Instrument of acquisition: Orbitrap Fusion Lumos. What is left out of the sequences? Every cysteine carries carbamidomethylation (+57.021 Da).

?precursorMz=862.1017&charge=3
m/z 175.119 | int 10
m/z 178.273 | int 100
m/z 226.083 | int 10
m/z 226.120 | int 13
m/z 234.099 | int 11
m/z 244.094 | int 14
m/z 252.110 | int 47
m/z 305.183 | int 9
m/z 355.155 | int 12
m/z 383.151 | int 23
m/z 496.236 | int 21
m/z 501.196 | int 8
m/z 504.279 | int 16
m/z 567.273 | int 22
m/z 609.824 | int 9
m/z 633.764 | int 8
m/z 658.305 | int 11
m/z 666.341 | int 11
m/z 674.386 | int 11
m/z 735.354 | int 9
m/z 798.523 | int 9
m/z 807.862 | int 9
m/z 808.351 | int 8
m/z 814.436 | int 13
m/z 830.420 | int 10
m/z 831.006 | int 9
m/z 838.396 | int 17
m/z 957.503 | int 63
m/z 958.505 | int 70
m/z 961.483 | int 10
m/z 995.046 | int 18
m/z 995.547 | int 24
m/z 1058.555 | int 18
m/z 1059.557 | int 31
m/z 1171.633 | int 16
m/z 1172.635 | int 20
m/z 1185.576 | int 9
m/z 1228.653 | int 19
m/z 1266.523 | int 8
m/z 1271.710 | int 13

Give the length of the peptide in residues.
25 amino acid residues.

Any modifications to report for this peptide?
Yes, this peptide has phosphorylation on S8.

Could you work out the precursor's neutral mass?
Take the m/z, subtract 1.00728, multiply what remains by 3, and you get 2583.283 Da.

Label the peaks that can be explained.
y3 +SAK = 305.183 | y5 +AQ = 504.279 | y7 +GI = 674.386 | y10 +PGE = 957.503 | y11 +T = 1058.555 | y12 +I = 1171.633 | b3 +GGH = 252.110 | b4 +M = 383.151 | b5 +I = 496.236 | b6 +A = 567.273 | b7 +V = 666.341 | b3-H2O = 234.099 | a4 = 355.155 | internal-GEG-H2O = 226.083 | internal-GEG = 244.094 | y10 M+1 = 958.505 | y12 M+1 = 1172.635

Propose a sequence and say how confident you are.
GGHMIAVS(ph)PQKQVITPGEGIAQSAK
Match confidence: 0.98
Runners-up: none

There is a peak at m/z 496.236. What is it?
The peak at m/z 496.236 comes from b5, that is, the first 5 residues (GGHMI), charge 1+.

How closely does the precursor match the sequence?
Theoretical m/z = 862.1033, thus error = -1.8 ppm.